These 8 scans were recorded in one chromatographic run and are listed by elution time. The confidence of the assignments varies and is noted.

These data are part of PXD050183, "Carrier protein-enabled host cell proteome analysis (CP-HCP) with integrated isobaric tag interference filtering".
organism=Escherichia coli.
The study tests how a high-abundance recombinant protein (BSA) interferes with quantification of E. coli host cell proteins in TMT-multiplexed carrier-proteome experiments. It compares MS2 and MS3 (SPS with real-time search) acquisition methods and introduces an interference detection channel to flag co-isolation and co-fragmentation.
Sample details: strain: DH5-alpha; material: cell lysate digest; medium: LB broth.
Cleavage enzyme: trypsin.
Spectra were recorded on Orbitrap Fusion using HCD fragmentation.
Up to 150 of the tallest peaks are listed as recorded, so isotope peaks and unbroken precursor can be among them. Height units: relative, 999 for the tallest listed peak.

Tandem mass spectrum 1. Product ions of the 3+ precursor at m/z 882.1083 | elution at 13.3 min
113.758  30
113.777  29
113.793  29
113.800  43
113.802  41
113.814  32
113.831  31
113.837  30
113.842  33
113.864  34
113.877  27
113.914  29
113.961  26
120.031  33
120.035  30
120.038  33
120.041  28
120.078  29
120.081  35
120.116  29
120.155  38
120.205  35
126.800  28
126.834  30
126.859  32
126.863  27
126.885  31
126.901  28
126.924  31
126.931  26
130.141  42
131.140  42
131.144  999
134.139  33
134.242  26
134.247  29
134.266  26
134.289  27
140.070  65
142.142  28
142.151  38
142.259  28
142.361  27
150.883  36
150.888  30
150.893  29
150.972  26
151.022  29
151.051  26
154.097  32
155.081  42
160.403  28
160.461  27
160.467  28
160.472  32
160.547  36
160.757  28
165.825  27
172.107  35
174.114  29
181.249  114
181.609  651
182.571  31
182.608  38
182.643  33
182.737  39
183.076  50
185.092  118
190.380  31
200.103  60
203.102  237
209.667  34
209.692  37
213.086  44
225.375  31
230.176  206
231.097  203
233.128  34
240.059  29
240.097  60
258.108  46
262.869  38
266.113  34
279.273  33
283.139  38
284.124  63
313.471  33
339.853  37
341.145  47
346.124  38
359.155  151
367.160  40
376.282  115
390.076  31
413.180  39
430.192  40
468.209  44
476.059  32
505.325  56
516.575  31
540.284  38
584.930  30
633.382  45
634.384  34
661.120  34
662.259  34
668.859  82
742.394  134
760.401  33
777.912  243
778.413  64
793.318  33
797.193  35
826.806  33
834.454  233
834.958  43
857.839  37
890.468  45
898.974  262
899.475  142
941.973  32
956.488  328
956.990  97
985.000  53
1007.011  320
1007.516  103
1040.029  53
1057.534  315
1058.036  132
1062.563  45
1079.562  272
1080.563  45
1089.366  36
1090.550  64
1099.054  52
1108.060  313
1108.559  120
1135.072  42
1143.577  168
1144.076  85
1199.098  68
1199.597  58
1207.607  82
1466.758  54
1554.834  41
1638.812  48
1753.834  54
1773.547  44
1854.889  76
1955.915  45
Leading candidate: TEQATTTDELAFTRPYGEQEK[TMT6plex] - confident
PTMs: a TMT 6/10/11-plex tag on K21; Formula: C111[13C]4H179N28[15N]O42; Calculated mass: 2643.2867 Da; Precursor error: +6.2 ppm; Matched intensity: 57%; Cleavages seen: 14 of 20
Labelled peaks: 120.081: F immonium, 130.141: reporter, 131.140: reporter, 131.144: reporter, 172.107: int(QA-CO), 200.103: int(QA), 203.102: a2, 213.086: b2-H2O, 231.097: b2, 240.097: int(EQ-H2O), 258.108: int(EQ), 341.145: b3-H2O, 346.124: int(TDE), 359.155: b3, 430.192: b4, 505.325: y2, 540.284: y7++, 633.382: y3, 634.384: y3 iso1, 668.859: y9++, 742.394: y10++, 777.912: y11++, 778.413: y11++ iso1, 834.454: y12++, 834.958: y12++ iso1, 890.468: y13-NH3++, 898.974: y13++, 899.475: y13++ iso1, 956.488: y14++, 956.990: y14++ iso1, 1007.011: y15++, 1007.516: y15++ iso1, 1057.534: y16++, 1058.036: y16++ iso1, 1079.562: y7, 1080.563: y7 iso1, 1099.054: y17-H2O++, 1108.060: y17++, 1108.559: y17++ iso1, 1135.072: y18-NH3++, 1143.577: y18++, 1144.076: y18++ iso1, 1199.098: y19-NH3++, 1199.597: y19-NH3++ iso1, 1207.607: y19++, 1466.758: y10-NH3

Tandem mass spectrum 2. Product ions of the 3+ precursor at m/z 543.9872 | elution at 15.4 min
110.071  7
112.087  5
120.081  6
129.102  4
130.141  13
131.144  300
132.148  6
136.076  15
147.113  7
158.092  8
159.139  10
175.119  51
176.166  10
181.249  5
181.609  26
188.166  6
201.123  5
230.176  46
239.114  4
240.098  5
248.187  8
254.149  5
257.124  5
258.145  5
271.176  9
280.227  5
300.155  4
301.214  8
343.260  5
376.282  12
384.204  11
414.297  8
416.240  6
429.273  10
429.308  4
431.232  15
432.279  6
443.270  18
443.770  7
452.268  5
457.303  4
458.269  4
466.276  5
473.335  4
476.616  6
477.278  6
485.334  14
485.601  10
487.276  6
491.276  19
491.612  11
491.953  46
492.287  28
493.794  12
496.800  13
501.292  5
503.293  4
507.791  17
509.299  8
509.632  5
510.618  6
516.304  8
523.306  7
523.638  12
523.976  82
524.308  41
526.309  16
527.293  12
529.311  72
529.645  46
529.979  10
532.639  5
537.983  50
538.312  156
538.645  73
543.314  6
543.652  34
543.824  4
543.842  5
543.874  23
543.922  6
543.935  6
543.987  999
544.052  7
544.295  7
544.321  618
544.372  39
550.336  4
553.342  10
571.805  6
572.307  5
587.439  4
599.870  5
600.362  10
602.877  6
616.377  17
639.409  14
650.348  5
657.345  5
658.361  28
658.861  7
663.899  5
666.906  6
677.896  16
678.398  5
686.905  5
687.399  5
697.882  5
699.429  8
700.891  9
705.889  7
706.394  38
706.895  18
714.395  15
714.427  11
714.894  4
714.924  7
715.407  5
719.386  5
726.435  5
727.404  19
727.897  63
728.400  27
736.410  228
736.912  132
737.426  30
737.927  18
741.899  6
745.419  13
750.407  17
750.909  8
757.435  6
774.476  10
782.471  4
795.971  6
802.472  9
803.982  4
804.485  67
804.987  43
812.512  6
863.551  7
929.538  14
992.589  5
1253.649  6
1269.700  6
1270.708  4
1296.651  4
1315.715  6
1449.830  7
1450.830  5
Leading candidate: not identified

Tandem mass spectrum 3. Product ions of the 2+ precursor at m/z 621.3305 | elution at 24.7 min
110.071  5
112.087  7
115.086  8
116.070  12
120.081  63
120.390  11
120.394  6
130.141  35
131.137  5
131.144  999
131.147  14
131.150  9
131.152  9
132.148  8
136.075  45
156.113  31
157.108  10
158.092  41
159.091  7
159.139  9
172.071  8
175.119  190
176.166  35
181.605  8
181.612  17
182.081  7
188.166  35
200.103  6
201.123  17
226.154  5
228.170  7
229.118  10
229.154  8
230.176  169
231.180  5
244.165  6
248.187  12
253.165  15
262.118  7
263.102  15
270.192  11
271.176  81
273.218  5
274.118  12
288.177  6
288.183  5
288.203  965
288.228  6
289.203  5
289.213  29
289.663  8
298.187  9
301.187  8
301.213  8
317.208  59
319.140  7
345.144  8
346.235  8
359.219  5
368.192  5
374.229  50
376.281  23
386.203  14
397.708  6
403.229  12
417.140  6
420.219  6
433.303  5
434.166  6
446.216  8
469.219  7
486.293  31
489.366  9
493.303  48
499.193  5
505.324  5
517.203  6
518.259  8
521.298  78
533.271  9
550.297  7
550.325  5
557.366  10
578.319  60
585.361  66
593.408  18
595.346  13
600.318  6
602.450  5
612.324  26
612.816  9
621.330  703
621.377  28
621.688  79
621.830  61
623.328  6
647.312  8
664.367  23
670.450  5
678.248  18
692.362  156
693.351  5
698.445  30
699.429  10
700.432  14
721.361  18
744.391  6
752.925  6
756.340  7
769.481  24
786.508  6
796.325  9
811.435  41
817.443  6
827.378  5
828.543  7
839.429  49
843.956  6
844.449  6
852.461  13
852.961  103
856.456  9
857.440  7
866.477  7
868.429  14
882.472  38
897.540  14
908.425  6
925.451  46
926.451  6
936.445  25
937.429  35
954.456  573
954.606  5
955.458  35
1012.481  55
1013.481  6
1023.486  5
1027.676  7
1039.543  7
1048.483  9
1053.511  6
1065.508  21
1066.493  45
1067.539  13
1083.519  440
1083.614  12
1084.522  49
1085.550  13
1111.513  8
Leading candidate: [TMT6plex]-SGFGNFDLR - confident
PTMs: a TMT 6/10/11-plex tag on the N-terminus; Formula: C53[13C]4H85N14[15N]O16; Calculated mass: 1240.6403 Da; Precursor error: +4.9 ppm; Matched intensity: 71%; Cleavages seen: 8 of 8
Labelled peaks: 112.087: R-NH3 immonium, 120.081: F immonium, 130.141: reporter, 131.137: reporter, 131.144: reporter, 131.147: reporter, 131.150: reporter, 131.152: reporter, 157.108: y1-H2O, 158.092: y1-NH3, 172.071: int(GN), 175.119: y1, 201.123: int(DL-CO), 229.118: int(DL), 262.118: int(NF), 263.102: int(FD), 270.192: y2-H2O, 271.176: y2-NH3, 288.203: y2, 289.203: y2 iso1, 289.213: a1, 317.208: b1, 319.140: int(FGN), 346.235: a2, 374.229: b2, 386.203: y3-NH3, 403.229: y3, 434.166: int(GNFD), 493.303: a3, 521.298: b3, 533.271: y4-NH3, 550.297: y4, 578.319: b4, 612.324: prec-H2O++, 612.816: prec-NH3++, 621.330: prec++, 621.830: prec++ iso1, 647.312: y5-NH3, 664.367: a5, 692.362: b5, 721.361: y6, 811.435: a6, 839.429: b6, 868.429: y7, 908.425: y8-NH3, 925.451: y8, 926.451: y8 iso1, 936.445: b7-H2O, 937.429: b7-NH3, 954.456: b7, 955.458: b7 iso1, 1039.543: a8, 1067.539: b8

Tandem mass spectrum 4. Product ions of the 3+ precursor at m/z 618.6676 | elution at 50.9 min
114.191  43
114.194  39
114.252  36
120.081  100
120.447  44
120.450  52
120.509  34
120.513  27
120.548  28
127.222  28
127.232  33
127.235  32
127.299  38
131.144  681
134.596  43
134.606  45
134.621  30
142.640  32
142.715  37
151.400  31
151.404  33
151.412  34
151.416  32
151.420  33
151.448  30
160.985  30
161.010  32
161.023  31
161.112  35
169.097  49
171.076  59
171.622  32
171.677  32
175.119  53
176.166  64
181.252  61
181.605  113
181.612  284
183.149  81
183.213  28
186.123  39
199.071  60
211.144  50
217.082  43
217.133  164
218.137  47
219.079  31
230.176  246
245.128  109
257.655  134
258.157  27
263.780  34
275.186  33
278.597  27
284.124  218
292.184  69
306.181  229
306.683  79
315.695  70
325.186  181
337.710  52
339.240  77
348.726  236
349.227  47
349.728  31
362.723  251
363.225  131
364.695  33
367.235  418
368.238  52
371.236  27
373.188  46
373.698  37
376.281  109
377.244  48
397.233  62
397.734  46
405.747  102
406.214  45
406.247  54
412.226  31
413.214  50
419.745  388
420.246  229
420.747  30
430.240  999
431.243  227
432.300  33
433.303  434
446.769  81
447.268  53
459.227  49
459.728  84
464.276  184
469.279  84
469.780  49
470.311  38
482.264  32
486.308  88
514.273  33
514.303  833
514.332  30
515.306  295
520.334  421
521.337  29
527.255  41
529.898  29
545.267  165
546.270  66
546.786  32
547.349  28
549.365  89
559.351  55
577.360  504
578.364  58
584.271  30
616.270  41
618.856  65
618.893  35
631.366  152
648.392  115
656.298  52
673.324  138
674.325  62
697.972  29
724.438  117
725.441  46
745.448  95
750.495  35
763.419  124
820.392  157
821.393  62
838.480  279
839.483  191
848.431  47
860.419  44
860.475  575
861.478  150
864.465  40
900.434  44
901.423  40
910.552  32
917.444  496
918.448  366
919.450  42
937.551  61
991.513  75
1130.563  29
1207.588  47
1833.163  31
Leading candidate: [TMT6plex]-HFPLNVPFQN[Deamidated]GPTR - confident
PTMs: a TMT 6/10/11-plex tag on the N-terminus and deamidation on N10; Formula: C83[13C]4H129N22[15N]O22; Calculated mass: 1852.9787 Da; Precursor error: +1.2 ppm; Matched intensity: 54%; Cleavages seen: 11 of 13
Labelled peaks: 120.081: F immonium, 131.144: reporter, 175.119: y1, 183.149: int(PL-CO), 211.144: int(PL), 217.133: int(FP-CO), 218.137: int(FP-CO) iso1, 245.128: int(FP), 257.655: b2++, 258.157: y2-H2O, 306.181: b3++, 306.683: b3++ iso1, 325.186: int(PLN), 339.240: a1, 362.723: b4++, 363.225: b4++ iso1, 367.235: b1, 368.238: b1 iso1, 373.188: int(PFQ), 412.226: y4-H2O, 413.214: y4-NH3, 419.745: b5++, 420.246: b5++ iso1, 420.747: b5++ iso2, 430.240: y4, 431.243: y4 iso1, 459.227: y8++, 469.279: b6++, 469.780: b6++ iso1, 486.308: a2, 514.303: b2, 515.306: b2 iso1, 527.255: y5-H2O, 545.267: y5, 546.270: y5 iso1, 656.298: y6-NH3, 673.324: y6, 674.325: y6 iso1, 724.438: b4, 725.441: b4 iso1, 820.392: y7, 821.393: y7 iso1, 838.480: b5, 839.483: b5 iso1, 900.434: y8-NH3, 917.444: y8, 918.448: y8 iso1, 919.450: y8 iso2, 937.551: b6, 1130.563: y10

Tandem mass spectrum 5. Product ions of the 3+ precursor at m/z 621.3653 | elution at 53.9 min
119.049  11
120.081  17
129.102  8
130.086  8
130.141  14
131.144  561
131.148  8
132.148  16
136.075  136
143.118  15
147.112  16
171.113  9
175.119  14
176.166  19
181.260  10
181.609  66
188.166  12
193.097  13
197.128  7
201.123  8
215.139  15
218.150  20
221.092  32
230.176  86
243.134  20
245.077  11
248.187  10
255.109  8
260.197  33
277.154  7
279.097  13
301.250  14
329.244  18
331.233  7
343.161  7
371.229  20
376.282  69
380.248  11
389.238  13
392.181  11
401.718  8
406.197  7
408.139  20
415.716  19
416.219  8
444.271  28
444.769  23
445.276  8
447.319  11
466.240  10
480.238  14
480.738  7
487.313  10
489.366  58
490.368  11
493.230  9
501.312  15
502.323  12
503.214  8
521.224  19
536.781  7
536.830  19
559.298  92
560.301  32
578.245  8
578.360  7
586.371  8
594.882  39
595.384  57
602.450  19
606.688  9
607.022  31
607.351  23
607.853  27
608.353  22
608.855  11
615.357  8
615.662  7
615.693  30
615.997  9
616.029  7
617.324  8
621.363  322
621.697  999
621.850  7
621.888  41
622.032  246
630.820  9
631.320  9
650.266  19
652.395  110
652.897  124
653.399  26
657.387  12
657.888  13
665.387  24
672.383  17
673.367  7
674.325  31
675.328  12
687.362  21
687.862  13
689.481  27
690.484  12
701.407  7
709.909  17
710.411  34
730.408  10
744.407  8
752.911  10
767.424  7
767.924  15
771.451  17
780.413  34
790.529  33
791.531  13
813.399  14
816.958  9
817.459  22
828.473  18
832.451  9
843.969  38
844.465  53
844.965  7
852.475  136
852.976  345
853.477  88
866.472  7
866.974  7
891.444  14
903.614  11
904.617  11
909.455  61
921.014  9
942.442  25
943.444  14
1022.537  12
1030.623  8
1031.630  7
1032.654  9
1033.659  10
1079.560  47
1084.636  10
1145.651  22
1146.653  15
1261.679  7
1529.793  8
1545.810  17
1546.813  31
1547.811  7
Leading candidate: [TMT6plex]-VDDDRELTSLLK[TMT6plex] - confident
PTMs: a TMT 6/10/11-plex tag on the N-terminus and a TMT 6/10/11-plex tag on K12; Formula: C75[13C]8H142N18[15N]2O27; Calculated mass: 1861.0562 Da; Precursor error: +9.6 ppm; Matched intensity: 35%; Cleavages seen: 11 of 11
Labelled peaks: 130.141: reporter, 131.144: reporter, 131.148: reporter, 132.148: reporter iso1, 301.250: a1, 329.244: b1, 376.282: y1, 415.716: b5++, 416.219: b5++ iso1, 444.271: b2, 445.276: b2 iso1, 480.238: b6++, 480.738: b6++ iso1, 489.366: y2, 490.368: y2 iso1, 536.781: b7++, 559.298: b3, 560.301: b3 iso1, 586.371: y8-NH3++, 594.882: y8++, 602.450: y3, 615.357: prec-H2O+++, 615.693: prec-NH3+++, 616.029: prec-NH3+++ iso1, 621.363: prec+++, 630.820: b9++, 631.320: b9++ iso1, 652.395: y9++, 652.897: y9++ iso1, 653.399: y9++ iso2, 674.325: b4, 675.328: b4 iso1, 687.362: b10++, 687.862: b10++ iso1, 689.481: y4, 690.484: y4 iso1, 701.407: y10-NH3++, 709.909: y10++, 767.424: y11++, 790.529: y5, 791.531: y5 iso1, 813.399: b5-NH3, 903.614: y6, 904.617: y6 iso1, 942.442: b6-NH3, 943.444: b6-NH3 iso1, 1032.654: y7, 1033.659: y7 iso1

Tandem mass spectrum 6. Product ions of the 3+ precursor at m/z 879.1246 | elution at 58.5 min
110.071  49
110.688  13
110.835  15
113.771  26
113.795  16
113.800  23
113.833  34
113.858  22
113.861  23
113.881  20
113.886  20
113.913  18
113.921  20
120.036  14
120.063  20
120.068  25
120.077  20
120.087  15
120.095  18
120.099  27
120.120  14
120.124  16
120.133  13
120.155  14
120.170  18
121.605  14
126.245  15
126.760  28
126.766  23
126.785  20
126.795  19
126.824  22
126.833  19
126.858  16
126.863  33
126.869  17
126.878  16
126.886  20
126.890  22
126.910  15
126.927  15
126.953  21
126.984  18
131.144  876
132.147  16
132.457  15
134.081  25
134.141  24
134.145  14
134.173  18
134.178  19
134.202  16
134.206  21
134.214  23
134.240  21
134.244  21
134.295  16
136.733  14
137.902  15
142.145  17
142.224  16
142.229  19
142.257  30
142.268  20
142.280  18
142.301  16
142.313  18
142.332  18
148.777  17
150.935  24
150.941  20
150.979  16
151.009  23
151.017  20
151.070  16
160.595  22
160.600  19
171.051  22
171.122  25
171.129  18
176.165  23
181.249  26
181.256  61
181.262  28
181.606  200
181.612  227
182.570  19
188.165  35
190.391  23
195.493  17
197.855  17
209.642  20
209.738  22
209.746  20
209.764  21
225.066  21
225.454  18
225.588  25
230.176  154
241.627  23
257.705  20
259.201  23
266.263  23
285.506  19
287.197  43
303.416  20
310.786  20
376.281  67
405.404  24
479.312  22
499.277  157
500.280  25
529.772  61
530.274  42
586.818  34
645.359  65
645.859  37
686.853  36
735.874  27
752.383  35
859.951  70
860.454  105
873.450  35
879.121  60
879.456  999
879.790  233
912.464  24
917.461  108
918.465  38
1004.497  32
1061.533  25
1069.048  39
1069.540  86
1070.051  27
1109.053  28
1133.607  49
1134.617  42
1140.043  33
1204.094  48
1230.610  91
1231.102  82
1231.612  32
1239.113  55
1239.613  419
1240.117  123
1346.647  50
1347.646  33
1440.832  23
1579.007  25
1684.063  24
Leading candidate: [TMT6plex]-GPDVGFDSINDRPMAEELSK[TMT6plex] - likely
Labelled peaks: 131.144: reporter, 132.147: reporter iso1, 259.201: a1, 287.197: b1, 376.281: y1, 499.277: b3, 500.280: b3 iso1, 645.359: y9++, 645.859: y9++ iso1, 859.951: y13++, 860.454: y13++ iso1, 873.450: prec-NH3+++, 879.121: prec+++, 917.461: b7, 918.465: b7 iso1, 1004.497: b8, 1069.048: y17++, 1069.540: y17++ iso1, 1070.051: y17++ iso2, 1133.607: y8, 1134.617: y8 iso1, 1346.647: b11, 1347.646: b11 iso1

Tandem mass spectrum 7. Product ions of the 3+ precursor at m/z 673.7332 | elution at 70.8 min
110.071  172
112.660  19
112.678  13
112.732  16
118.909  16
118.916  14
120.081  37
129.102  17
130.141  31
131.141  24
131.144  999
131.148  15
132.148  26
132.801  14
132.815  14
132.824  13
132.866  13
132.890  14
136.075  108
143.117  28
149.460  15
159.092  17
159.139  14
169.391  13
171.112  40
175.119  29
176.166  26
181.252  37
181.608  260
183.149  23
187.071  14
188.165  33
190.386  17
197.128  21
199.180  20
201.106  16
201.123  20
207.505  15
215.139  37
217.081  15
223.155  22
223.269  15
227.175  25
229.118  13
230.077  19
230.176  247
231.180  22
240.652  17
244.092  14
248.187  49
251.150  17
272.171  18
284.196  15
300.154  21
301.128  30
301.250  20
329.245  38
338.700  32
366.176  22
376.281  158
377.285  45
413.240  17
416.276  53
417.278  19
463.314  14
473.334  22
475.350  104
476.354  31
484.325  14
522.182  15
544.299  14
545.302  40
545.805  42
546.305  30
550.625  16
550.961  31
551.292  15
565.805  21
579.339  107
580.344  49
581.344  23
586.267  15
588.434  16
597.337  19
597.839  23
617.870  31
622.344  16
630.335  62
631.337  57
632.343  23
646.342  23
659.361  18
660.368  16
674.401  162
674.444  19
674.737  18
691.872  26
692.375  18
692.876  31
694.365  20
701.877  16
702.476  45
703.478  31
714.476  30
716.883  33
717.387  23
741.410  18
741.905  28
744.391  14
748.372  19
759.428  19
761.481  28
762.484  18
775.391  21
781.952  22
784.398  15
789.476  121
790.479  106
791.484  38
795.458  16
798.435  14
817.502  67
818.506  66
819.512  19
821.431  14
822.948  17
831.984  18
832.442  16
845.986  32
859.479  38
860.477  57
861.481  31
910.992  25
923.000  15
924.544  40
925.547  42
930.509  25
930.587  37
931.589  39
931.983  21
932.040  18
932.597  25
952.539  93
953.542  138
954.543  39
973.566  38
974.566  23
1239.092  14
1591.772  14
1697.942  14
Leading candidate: [TMT6plex]-VSYPIYHIDNIVK[TMT6plex] - confident
PTMs: a TMT 6/10/11-plex tag on the N-terminus and a TMT 6/10/11-plex tag on K13; Formula: C90[13C]8H153N19[15N]2O24; Calculated mass: 2018.1606 Da; Precursor error: +8.5 ppm; Matched intensity: 49%; Cleavages seen: 11 of 12
Labelled peaks: 110.071: H immonium, 130.141: reporter, 131.141: reporter, 131.144: reporter, 131.148: reporter, 132.148: reporter iso1, 136.075: Y immonium, 301.250: a1, 329.245: b1, 376.281: y1, 377.285: y1 iso1, 416.276: b2, 417.278: b2 iso1, 475.350: y2, 476.354: y2 iso1, 545.302: b7++, 545.805: b7++ iso1, 546.305: b7++ iso2, 579.339: b3, 580.344: b3 iso1, 581.344: b3 iso2, 588.434: y3, 659.361: b9++, 702.476: y4, 703.478: y4 iso1, 761.481: a5, 762.484: a5 iso1, 789.476: b5, 790.479: b5 iso1, 791.484: b5 iso2, 817.502: y5, 818.506: y5 iso1, 819.512: y5 iso2, 845.986: y12++, 924.544: a6, 925.547: a6 iso1, 930.587: y6, 931.589: y6 iso1, 932.597: y6 iso2, 952.539: b6

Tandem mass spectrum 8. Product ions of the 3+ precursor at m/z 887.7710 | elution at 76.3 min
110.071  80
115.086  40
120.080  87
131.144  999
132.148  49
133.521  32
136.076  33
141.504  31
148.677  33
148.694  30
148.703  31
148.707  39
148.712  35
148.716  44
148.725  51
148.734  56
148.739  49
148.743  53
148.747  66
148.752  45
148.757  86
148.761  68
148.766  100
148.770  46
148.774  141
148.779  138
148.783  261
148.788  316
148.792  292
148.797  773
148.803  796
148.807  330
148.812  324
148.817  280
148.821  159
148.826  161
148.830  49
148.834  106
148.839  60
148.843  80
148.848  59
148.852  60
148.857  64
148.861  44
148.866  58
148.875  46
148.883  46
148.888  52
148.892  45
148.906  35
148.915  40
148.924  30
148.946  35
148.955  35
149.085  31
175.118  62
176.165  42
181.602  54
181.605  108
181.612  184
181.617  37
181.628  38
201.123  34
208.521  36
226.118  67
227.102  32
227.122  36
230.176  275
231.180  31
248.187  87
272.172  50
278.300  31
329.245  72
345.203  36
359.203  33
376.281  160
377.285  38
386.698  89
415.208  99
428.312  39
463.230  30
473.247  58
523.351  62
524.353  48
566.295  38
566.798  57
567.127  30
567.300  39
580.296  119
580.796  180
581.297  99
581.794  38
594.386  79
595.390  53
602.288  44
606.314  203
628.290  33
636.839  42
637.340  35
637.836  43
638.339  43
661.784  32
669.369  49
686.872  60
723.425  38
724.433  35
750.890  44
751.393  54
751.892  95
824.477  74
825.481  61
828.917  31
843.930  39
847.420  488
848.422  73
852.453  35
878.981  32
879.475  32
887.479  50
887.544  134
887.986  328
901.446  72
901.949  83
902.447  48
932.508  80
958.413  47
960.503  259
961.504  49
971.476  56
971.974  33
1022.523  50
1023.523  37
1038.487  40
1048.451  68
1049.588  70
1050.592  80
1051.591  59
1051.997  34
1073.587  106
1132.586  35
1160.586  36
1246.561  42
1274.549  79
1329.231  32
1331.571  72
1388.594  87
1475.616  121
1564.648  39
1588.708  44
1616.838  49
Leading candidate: [TMT6plex]-DFNPSGIILSGGPES[Formyl]TTEENSPR - unlikely or [TMT6plex]-DFNPSGIILSGGPESTT[Formyl]EENSPR - unlikely or [TMT6plex]-DFNPSGIILSGGPEST[Formyl]TEENSPR - unlikely
Labelled peaks, assuming the first: 120.080: F immonium, 131.144: reporter, 132.148: reporter iso1, 175.118: y1, 272.172: y2, 345.203: b1, 359.203: y3, 473.247: y4, 602.288: y5, 606.314: b3, 847.420: b6, 848.422: b6 iso1, 932.508: a7, 960.503: b7, 961.504: b7 iso1, 1048.451: y9, 1073.587: b8, 1274.549: y11, 1331.571: y12, 1388.594: y13, 1475.616: y14, 1588.708: y15